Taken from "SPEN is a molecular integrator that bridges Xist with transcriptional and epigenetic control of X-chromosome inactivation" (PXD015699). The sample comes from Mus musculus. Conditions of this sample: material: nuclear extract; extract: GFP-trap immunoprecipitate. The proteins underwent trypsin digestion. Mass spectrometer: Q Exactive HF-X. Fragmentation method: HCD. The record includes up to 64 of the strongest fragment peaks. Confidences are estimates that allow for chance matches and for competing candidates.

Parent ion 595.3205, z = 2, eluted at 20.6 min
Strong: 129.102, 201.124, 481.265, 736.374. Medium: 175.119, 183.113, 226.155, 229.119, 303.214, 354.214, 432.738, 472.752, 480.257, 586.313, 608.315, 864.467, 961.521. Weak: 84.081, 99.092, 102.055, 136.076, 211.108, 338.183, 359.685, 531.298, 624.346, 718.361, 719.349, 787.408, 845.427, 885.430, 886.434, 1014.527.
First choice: EVPKQQAAYR, 99%
Theoretical neutral mass: 1188.6251 Da | Precursor error: +1.1 ppm | Matched intensity: 84% | Cleavages seen: 7 of 9 | Protein match: Protein RCC2 (Rcc2, Q8BK67) | Position in protein: 119-128 | Observed mass: 1188.626 Da
Assignments: K-17 immonium = 84.081; a1 = 102.055; Y immonium = 136.076; y1 = 175.119; a2 = 201.124; b2-18 = 211.108; int PK = 226.155; b2 = 229.119; y2 = 338.183; int PKQ = 354.214; y7^2 = 432.738; y8-17^2 = 472.752; y4 = 480.257; y8^2 = 481.265; precursor-18^2 = 586.313; y5 = 608.315; int PKQQAA = 624.346; y6-17 = 719.349; y6 = 736.374; y7 = 864.467; y8 = 961.521